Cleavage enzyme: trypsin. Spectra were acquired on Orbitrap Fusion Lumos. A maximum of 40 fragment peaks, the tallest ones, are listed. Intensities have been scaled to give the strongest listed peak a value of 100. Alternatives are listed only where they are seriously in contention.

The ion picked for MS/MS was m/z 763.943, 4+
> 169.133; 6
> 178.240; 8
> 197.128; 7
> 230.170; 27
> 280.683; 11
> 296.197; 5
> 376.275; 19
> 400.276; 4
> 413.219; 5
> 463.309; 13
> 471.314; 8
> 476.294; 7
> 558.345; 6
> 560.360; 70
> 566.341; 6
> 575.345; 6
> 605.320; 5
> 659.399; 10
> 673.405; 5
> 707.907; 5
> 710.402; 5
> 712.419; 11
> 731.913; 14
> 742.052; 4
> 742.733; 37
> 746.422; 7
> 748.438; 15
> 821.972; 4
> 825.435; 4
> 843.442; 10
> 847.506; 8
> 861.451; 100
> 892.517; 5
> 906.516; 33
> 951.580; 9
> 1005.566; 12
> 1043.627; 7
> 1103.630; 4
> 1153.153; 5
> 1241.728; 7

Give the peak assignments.
376.275 is y1+ +K(+229.16) | 463.309 is y2+ +S | 560.360 is y3+ +P | 280.683 is y3++ | 748.438 is y5+ +ST | 847.506 is y6+ +V | 1043.627 is y8+ +PV | 1241.728 is y10+ +PT | 400.276 is b2+ +(+229.16)-GI | 471.314 is b3+ +A | 558.345 is b4+ +S | 659.399 is b5+ +T | 746.422 is b6+ +S | 861.451 is b7+ +D | 906.516 is b14++ | 1005.566 is b16++ +PT | 1103.630 is b18++ +PV | 1153.153 is b19++ +V | 843.442 is b7-H2O+ | 169.133 is PV-CO internal | 197.128 is PV internal | 296.197 is PVV internal | 230.170 is cleaved tag

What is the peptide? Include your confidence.
(+229.16)-GIASTSDPPTANIK(+229.16)PTPVVSTPSK(+229.16) - firm, 99%

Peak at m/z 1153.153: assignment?
At m/z 1153.153 the ion is b19++, which denotes the first 19 residues (GIASTSDPPTANIKPTPVV), charge 2+.